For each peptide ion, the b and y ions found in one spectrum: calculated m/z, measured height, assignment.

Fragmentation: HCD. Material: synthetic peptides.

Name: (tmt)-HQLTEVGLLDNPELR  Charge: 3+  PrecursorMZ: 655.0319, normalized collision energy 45
175.119 380 y1
184.118 60 b1^2+
248.147 579 b2^2+
257.653 20 y4^2+
288.203 460 y2
304.690 180 b3^2+
355.213 130 b4^2+
367.229 999 b1
417.246 40 y3
419.735 130 b5^2+
469.269 10 b6^2+
495.288 949 b2
497.780 10 b7^2+
514.298 270 y4
608.372 300 b3
628.341 480 y5
709.419 160 b4
743.368 200 y6
838.462 220 b5
856.452 120 y7
937.530 40 b6
969.536 30 y8
994.552 70 b7
1026.558 100 y9
1125.626 20 y10

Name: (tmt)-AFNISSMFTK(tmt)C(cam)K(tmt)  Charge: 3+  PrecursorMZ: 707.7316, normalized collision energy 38
301.207 999 b1
376.276 620 y1
447.286 207 y3^2+
448.276 482 b2
497.810 293 y4^2+
536.306 568 y2
562.319 792 b3
571.344 344 y5^2+
636.864 190 y6^2+
675.403 362 b4
680.380 241 y7^2+
723.896 465 y8^2+
762.435 207 b5
780.438 207 y9^2+
793.444 155 b10^2+
837.460 241 y10^2+
849.467 172 b6
873.460 86 b11^2+
893.564 103 y3
910.994 327 y11^2+
980.507 155 b7
994.612 172 y4
1127.576 69 b8
1141.680 121 y5
1272.721 34 y6
1359.753 69 y7
1446.785 103 y8

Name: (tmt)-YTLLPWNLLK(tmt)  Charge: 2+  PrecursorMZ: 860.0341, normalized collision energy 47
376.276 420 y1
393.234 649 b1
489.360 200 y2
494.281 999 b2
602.444 80 y3
607.365 500 b3
716.487 70 y4
720.449 200 b4
902.566 20 y5
999.619 50 y6

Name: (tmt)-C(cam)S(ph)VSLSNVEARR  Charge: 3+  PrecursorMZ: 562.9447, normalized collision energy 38
175.119 999 y1
201.632 549 y3^2+
266.154 90 y4^2+
315.688 180 y5^2+
331.220 40 y2
372.709 160 y6^2+
390.201 210 b1
402.257 200 y3
416.225 260 y7^2+
472.767 110 y8^2+
516.283 310 y9^2+
531.300 410 y4
557.199 40 b2
565.817 390 y10^2+
630.368 100 y5
743.300 90 b4
744.411 90 y6
831.443 120 y7
856.384 30 b5

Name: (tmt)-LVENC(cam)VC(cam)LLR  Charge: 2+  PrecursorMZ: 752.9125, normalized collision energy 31
175.119 709 y1
288.203 80 y2
343.254 889 b1
401.287 90 y3
442.323 450 b2
561.318 100 y4
571.365 400 b3
660.386 70 y5
685.408 130 b4
820.417 130 y6
845.439 230 b5
934.460 430 y7
944.507 420 b6
1063.502 679 y8
1104.538 360 b7
1162.571 999 y9
1217.622 360 b8
1330.706 360 b9

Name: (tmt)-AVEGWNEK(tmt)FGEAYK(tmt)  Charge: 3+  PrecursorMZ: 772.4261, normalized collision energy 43
301.207 999 b1
376.276 400 y1
400.276 390 b2
529.318 310 b3
539.339 190 y2
586.340 230 b4
610.376 180 y3
650.887 30 y7^2+
686.885 50 b8^2+
739.419 30 y4
760.419 20 b9^2+
772.419 130 b5
788.930 10 b10^2+
796.440 150 y5
853.451 30 b11^2+
886.462 90 b6
888.970 10 b12^2+
893.980 10 y11^2+
943.509 80 y6
970.501 10 b13^2+
1015.505 80 b7

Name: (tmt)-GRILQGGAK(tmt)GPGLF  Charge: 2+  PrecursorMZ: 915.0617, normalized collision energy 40
166.086 89 y1
279.170 139 y2
287.192 303 b1
433.245 240 y4
443.293 999 b2
456.285 51 b7^2+
490.266 152 y5
556.377 215 b3
669.461 329 b4
670.432 873 b9^2+
698.943 936 b10^2+
747.469 152 b11^2+
775.980 974 b12^2+
797.519 341 b5
832.522 215 b13^2+
847.524 405 y6
854.541 126 b6
911.562 202 b7
918.561 114 y7
975.582 139 y8
982.600 544 b8
1032.604 316 y9
1160.662 114 y10
1273.747 89 y11
1386.831 76 y12
1396.879 76 b10

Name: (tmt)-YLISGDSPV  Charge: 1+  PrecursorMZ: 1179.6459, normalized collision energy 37
215.139 130 y2
302.171 20 y3
393.234 999 b1
506.318 889 b2
619.402 280 b3
706.434 100 b4
763.455 40 b5
878.482 300 b6
965.514 40 b7

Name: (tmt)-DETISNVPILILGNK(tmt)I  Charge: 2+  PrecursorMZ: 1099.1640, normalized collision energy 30
345.197 110 b1
474.240 150 b2
489.360 80 y2
575.287 170 b3
603.403 70 y3
660.424 290 y4
688.371 290 b4
773.508 280 y5
775.404 120 b5
886.592 140 y6
889.446 340 b6
988.515 999 b7
999.676 130 y7
1033.617 300 b15^2+
1085.568 20 b8
1112.760 20 y8
1198.652 90 b9
1209.813 899 y9
1308.882 60 y10
1311.736 90 b10
1422.925 60 y11
1424.820 70 b11
1509.957 130 y12
1537.904 50 b12
1594.925 10 b13
1623.041 30 y13
1724.088 30 y14
1853.131 20 y15

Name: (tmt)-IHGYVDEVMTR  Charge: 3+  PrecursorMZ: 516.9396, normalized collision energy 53
175.119 260 y1
240.660 669 b2^2+
269.171 110 b3^2+
276.167 70 y2
343.254 999 b1
407.207 100 y3
480.313 190 b2
506.276 90 y4
537.335 240 b3
635.318 60 y5
700.398 10 b4
750.345 40 y6

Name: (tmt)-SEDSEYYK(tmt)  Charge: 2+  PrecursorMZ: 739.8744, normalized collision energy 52
317.202 480 b1
376.276 320 y1
416.226 10 y4^2+
446.245 310 b2
539.339 140 y2
561.272 999 b3
648.304 270 b4
702.402 40 y3
777.346 190 b5
940.410 20 b6